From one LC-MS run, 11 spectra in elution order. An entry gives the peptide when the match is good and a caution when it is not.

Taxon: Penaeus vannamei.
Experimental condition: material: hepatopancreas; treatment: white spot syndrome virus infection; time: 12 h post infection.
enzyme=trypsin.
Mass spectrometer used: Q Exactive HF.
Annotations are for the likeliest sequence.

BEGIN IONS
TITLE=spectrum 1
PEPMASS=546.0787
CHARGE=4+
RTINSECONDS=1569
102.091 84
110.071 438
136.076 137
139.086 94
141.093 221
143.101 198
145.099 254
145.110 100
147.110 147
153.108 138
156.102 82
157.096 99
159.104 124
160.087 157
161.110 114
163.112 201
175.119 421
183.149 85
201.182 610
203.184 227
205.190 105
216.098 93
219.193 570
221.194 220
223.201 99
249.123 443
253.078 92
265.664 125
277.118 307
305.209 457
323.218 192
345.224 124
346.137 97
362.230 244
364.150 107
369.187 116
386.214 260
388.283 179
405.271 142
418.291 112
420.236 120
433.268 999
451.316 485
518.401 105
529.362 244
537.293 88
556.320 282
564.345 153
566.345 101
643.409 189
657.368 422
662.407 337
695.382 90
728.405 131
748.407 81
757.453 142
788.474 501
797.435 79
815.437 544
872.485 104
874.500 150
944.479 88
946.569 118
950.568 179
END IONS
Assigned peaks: 451.316 [y_1 +K[iTRAQ8plex]] | 566.345 [y_2 +D] | 695.382 [y_3 +E] | 564.345 [y_4^2+ +K[iTRAQ8plex]] | 662.407 [y_6^2+ +PV] | 362.230 [b_1 +[iTRAQ8plex]-G] | 433.268 [b_2 +A] | 643.409 [b_4 +PL] | 757.453 [b_5 +N] | 405.271 [a_2] | 305.209 [whole tag]
Top candidate: [iTRAQ8plex]-GAPLNTPVK[iTRAQ8plex]EDK[iTRAQ8plex] 0.99

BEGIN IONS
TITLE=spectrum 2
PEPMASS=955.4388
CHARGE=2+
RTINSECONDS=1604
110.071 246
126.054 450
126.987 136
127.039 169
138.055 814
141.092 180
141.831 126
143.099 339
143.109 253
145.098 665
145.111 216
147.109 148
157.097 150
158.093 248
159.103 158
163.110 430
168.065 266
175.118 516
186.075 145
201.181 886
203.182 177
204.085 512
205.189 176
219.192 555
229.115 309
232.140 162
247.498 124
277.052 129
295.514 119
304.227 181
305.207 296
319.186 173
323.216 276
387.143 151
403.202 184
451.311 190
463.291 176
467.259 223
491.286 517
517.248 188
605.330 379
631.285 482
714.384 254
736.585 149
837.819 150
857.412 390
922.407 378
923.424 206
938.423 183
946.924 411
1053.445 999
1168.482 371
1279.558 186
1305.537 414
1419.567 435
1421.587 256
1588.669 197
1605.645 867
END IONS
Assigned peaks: 175.118 [y_1 +R] | 232.140 [y_2 +G] | 403.202 [y_5 +GGG] | 517.248 [y_7 +GG] | 631.285 [y_9 +GG] | 922.407 [y_11 +YQ] | 1053.445 [y_12 +M] | 1168.482 [y_13 +D] | 1305.537 [y_14 +H] | 1419.567 [y_15 +N] | 491.286 [b_1 +[iTRAQ8plex]-W] | 605.330 [b_2 +N] | 857.412 [b_4 +HD] | 1279.558 [b_7 +MYQ] | 158.093 [y_1-NH3] | 463.291 [a_1] | 714.384 [a_3] | 946.924 [precursor-NH3^2+] | 110.071 [immonium H]
Top candidate: [iTRAQ8plex]-WNHDMYQGGGGGGGGR 0.99

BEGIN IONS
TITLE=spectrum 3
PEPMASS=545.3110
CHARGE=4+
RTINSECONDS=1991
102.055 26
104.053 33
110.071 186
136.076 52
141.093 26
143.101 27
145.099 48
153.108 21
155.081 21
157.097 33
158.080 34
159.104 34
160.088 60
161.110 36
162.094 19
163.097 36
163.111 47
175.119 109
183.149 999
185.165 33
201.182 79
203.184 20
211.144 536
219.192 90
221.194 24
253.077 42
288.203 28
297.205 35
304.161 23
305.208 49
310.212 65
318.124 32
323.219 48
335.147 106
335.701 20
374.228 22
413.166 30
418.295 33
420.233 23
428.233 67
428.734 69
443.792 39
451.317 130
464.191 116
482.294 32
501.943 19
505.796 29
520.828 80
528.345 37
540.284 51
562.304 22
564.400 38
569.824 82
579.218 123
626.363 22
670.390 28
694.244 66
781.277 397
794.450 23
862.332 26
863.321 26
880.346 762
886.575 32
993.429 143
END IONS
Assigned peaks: 451.317 [y_1 +K[iTRAQ8plex]] | 886.575 [b_6] | 443.792 [b_6^2+] | 520.828 [b_8^2+ +PG] | 102.055 [immonium E] | 104.053 [immonium M]
Top candidate: [iTRAQ8plex]-RVAAALPGMEPTDNK[iTRAQ8plex] 0.60; alternatively other 0.40

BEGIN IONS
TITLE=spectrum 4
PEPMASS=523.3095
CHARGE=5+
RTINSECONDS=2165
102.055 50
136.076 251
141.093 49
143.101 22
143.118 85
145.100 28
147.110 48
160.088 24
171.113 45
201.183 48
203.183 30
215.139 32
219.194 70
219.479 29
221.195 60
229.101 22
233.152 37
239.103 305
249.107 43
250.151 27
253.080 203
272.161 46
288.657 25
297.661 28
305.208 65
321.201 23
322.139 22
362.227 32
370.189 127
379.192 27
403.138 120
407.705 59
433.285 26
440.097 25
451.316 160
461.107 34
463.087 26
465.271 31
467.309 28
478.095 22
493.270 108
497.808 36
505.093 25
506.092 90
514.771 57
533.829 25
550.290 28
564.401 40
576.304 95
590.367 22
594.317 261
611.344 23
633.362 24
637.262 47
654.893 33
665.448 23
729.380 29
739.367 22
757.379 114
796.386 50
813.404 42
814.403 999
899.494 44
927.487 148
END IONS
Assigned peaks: 451.316 [y_1 +K[iTRAQ8plex]] | 665.448 [y_3 +IT] | 433.285 [b_2^2+ +[iTRAQ8plex]-QK[iTRAQ8plex]] | 497.808 [b_3^2+ +E] | 102.055 [immonium E]
Top candidate: [iTRAQ8plex]-QK[iTRAQ8plex]EIEQVC[Carbamidomethyl]NPIITK[iTRAQ8plex] 0.90

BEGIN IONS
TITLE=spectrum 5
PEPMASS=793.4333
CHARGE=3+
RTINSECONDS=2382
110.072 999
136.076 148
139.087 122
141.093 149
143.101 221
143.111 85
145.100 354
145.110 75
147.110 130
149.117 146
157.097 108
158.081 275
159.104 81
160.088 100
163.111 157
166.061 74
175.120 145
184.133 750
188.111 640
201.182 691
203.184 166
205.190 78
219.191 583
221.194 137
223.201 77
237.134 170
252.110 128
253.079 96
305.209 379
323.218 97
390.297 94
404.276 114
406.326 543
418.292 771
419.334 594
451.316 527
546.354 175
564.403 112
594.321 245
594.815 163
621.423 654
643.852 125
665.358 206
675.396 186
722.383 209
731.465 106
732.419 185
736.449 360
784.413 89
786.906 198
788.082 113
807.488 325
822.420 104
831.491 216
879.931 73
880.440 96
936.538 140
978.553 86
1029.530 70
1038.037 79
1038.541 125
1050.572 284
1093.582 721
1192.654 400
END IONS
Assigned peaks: 451.316 [y_1 +K[iTRAQ8plex]] | 564.403 [y_2 +I] | 621.423 [y_3 +G] | 418.292 [b_1 +[iTRAQ8plex]-I] | 546.354 [b_2 +Q] | 675.396 [b_3 +E] | 732.419 [b_4 +G] | 831.491 [b_5 +V] | 978.553 [b_6 +F] | 1093.582 [b_7 +D] | 1192.654 [b_8 +V] | 665.358 [b_9^2+ +H] | 722.383 [b_10^2+ +N] | 786.906 [b_11^2+ +E] | 822.420 [b_12^2+ +A] | 390.297 [a_1] | 110.072 [immonium H]
Top candidate: [iTRAQ8plex]-IQEGVFDVHNEANGIK[iTRAQ8plex] 0.99

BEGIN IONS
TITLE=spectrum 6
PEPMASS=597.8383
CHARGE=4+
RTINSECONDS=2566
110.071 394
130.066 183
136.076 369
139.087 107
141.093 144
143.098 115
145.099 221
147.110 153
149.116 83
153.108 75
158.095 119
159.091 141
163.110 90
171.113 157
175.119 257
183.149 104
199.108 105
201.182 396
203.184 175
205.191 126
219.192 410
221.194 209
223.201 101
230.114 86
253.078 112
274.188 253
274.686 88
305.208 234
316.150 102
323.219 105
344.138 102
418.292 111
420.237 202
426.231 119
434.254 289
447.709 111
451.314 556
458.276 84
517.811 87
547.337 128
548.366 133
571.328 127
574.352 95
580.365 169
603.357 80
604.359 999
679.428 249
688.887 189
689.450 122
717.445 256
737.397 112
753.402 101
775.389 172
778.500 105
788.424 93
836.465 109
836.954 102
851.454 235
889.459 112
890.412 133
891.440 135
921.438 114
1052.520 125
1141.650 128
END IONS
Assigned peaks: 451.314 [y_1 +K[iTRAQ8plex]] | 580.365 [y_2 +E] | 679.428 [y_3 +V] | 778.500 [y_4 +V] | 458.276 [y_5^2+ +H] | 1141.650 [y_7 +PE] | 571.328 [y_7^2+] | 737.397 [y_10^2+ +ANF] | 836.465 [y_12^2+ +PT] | 434.254 [b_1 +[iTRAQ8plex]-E] | 547.337 [b_2 +L] | 604.359 [b_3 +G] | 717.445 [b_4 +I] | 689.450 [a_4] | 110.071 [immonium H]
Top candidate: [iTRAQ8plex]-ELGIPTANFPEHVVEK[iTRAQ8plex] 0.99

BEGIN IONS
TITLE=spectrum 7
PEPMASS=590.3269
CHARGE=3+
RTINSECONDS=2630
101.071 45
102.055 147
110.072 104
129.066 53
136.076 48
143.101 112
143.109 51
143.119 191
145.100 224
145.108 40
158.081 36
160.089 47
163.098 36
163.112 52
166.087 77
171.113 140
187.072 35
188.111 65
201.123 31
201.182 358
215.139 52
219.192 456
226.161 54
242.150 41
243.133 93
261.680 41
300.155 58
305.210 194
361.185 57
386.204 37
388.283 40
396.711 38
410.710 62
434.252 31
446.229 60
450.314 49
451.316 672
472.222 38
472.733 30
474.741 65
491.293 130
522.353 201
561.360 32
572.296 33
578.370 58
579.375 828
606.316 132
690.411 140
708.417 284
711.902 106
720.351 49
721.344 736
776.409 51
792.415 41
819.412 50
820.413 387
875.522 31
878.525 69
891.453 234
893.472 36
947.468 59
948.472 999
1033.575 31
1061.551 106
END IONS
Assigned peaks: 451.316 [y_1 +K[iTRAQ8plex]] | 226.161 [y_1^2+] | 522.353 [y_2 +A] | 261.680 [y_2^2+] | 579.375 [y_3 +G] | 708.417 [y_4 +E] | 878.525 [y_6 +GL] | 491.293 [b_1 +[iTRAQ8plex]-W] | 606.316 [b_2 +D] | 721.344 [b_3 +D] | 820.413 [b_4 +V] | 891.453 [b_5 +A] | 948.472 [b_6 +G] | 1061.551 [b_7 +L] | 690.411 [y_4-H2O] | 792.415 [a_4] | 101.071 [int(AG-CO)] | 129.066 [int(AG)] | 143.119 [int(VA-CO)] | 171.113 [int(VA)] | 187.072 [int(EG)] | 215.139 [int(LE-CO)] | 242.150 [int(AGL)] | 243.133 [int(LE)] | 300.155 [int(GLE)] | 102.055 [immonium E] | 305.210 [whole tag]
Top candidate: [iTRAQ8plex]-WDDVAGLEGAK[iTRAQ8plex] 0.99

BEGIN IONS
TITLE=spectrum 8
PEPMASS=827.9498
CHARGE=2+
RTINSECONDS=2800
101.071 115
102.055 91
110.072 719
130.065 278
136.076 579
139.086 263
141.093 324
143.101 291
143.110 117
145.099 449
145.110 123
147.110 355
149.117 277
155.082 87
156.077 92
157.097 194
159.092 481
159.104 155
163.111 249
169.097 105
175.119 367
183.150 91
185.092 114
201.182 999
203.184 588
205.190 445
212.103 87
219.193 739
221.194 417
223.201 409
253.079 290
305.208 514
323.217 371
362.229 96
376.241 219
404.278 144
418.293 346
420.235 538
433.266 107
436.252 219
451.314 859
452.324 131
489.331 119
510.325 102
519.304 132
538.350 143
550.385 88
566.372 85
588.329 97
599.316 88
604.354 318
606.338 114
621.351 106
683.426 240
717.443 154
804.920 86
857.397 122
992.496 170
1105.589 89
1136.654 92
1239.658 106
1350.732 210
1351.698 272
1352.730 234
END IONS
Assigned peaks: 451.314 [y_1 +K[iTRAQ8plex]] | 538.350 [y_2 +S] | 436.252 [b_1 +[iTRAQ8plex]-M] | 599.316 [b_2 +Y] | 857.397 [b_4 +EE] | 102.055 [immonium E] | 136.076 [immonium Y]
Top candidate: [iTRAQ8plex]-MYEEFLSK[iTRAQ8plex] 0.90

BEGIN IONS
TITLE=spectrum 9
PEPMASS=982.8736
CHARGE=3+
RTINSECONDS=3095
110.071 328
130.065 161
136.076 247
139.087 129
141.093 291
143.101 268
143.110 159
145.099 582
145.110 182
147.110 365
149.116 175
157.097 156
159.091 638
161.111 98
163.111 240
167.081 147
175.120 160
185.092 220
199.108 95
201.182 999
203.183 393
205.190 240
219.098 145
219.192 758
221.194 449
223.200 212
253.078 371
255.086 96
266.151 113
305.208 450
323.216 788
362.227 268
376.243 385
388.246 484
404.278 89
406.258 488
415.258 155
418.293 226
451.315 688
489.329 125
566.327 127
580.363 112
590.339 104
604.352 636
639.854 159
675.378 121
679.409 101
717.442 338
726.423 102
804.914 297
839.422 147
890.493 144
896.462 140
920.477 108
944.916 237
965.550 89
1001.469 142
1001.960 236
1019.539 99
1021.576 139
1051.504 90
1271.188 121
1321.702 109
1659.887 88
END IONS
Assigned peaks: 451.315 [y_1 +K[iTRAQ8plex]] | 580.363 [y_2 +E] | 890.493 [y_4 +YF] | 1019.539 [y_5 +E] | 726.423 [y_6^2+ +K[iTRAQ8plex]] | 1271.188 [y_17^2+] | 406.258 [b_1 +[iTRAQ8plex]-T] | 604.352 [b_3 +PT] | 920.477 [b_7] | 136.076 [immonium Y]
Top candidate: [iTRAQ8plex]-TPTMAGGLFSIDK[iTRAQ8plex]EYFEK[iTRAQ8plex] 0.90

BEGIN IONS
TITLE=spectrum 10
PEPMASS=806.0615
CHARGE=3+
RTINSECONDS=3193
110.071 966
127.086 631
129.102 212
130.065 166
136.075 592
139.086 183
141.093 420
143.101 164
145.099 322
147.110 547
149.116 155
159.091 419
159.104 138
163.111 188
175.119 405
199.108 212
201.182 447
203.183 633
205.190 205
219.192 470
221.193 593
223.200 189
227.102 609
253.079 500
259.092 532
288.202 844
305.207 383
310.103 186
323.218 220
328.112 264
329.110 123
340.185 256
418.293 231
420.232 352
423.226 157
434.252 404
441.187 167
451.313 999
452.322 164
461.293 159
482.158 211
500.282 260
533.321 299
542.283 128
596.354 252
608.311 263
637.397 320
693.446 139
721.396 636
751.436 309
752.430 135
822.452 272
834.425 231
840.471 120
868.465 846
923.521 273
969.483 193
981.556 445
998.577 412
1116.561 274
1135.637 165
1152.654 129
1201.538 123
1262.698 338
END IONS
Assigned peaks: 175.119 [y_1 +R] | 288.202 [y_2 +L] | 500.282 [y_4 +PD] | 969.483 [y_8] | 1116.561 [y_9 +F] | 608.311 [y_10^2+ +V] | 434.252 [b_1 +[iTRAQ8plex]-E] | 533.321 [b_2 +V] | 834.425 [b_4 +WD] | 1201.538 [b_7 +M[Oxidation]YG] | 110.071 [immonium H] | 136.075 [immonium Y] | 159.091 [immonium W]
Top candidate: [iTRAQ8plex]-EVWDM[Oxidation]YGVFFANHPDLR 0.99

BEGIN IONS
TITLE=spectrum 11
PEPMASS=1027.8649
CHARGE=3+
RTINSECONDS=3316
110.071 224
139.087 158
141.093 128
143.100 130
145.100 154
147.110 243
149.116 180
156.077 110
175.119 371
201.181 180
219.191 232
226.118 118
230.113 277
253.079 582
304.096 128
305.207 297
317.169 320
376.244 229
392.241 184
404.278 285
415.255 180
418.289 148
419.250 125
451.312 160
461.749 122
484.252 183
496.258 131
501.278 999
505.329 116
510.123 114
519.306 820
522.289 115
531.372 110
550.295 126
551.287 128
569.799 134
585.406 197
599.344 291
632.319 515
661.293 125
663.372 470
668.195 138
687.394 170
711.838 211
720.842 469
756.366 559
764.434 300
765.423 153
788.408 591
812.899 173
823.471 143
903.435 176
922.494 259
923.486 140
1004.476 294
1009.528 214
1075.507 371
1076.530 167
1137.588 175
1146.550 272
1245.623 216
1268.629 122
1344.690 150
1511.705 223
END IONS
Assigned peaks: 175.119 [y_1 +R] | 501.278 [y_4 +PQT] | 632.319 [y_5 +M] | 788.408 [y_7 +GV] | 903.435 [y_8 +D] | 1004.476 [y_9 +T] | 1075.507 [y_10 +A] | 1146.550 [y_11 +A] | 1245.623 [y_12 +V] | 1344.690 [y_13 +V] | 419.250 [b_1 +[iTRAQ8plex]-N] | 550.295 [b_2 +M] | 663.372 [b_3 +I] | 764.434 [b_4 +T] | 922.494 [b_6 +GT] | 1009.528 [b_7 +S] | 1137.588 [b_8 +Q] | 1268.629 [b_9 +M] | 1511.705 [b_12 +DGA] | 484.252 [y_4-NH3] | 304.096 [int(MDG)]
Top candidate: [iTRAQ8plex]-NMITGTSQMDGAILVVAATDGVMPQTR 0.99